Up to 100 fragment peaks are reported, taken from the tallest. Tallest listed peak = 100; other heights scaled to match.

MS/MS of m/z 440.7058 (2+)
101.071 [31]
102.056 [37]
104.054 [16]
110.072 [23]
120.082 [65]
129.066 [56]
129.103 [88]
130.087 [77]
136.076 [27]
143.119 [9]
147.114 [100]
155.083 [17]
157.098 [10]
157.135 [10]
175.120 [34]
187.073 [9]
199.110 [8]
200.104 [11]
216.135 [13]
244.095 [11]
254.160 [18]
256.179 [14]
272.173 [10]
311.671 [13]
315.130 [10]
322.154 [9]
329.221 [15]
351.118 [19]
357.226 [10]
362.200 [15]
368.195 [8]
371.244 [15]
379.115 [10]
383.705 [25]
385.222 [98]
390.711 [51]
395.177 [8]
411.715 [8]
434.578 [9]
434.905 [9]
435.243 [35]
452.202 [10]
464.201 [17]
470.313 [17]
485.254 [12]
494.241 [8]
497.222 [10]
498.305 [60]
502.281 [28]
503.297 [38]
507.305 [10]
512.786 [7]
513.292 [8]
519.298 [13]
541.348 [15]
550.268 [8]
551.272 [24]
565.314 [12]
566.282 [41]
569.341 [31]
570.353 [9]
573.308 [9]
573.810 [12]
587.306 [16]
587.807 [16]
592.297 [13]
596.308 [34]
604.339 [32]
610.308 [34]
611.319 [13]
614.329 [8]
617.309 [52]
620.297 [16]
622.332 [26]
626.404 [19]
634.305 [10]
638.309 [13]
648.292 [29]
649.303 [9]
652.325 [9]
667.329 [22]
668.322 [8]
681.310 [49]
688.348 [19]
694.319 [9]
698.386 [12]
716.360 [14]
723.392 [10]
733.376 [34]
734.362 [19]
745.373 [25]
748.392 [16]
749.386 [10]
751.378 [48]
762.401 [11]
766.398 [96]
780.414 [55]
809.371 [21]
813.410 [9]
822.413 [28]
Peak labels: 175.120 y1 +R | 322.154 y2 +M(ox) | 435.243 y3 +L | 566.282 y4 +M | 681.310 y5 +D | 809.371 y7 +GA | 129.066 b2 +AG | 200.104 b3 +A | 315.130 b4 +D | 371.244 y3-CH4SO | 502.281 y4-CH4SO | 617.309 y5-CH4SO | 688.348 y6-CH4SO | 745.373 y7-CH4SO | 101.071 a2 | 104.054 imm M
Hits:
  AGADMLM(ox)R 90%
PTMs: oxidation on M7; Elemental formula: C34H61N11O12S2; Monoisotopic mass: 879.3943 Da; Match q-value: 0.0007

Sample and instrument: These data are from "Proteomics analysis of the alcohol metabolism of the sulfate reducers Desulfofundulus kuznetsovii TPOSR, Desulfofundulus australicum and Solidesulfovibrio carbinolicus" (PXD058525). Experimental condition: material: cells; genotype: wild type; treatment: electron donor: methanol; dose: 20 mM; medium: sulfate basal medium with cobalt and vitamin B12; time: mid-exponential phase. The digesting enzyme was trypsin. Fragmentation: HCD; instrument: Orbitrap Exploris 480.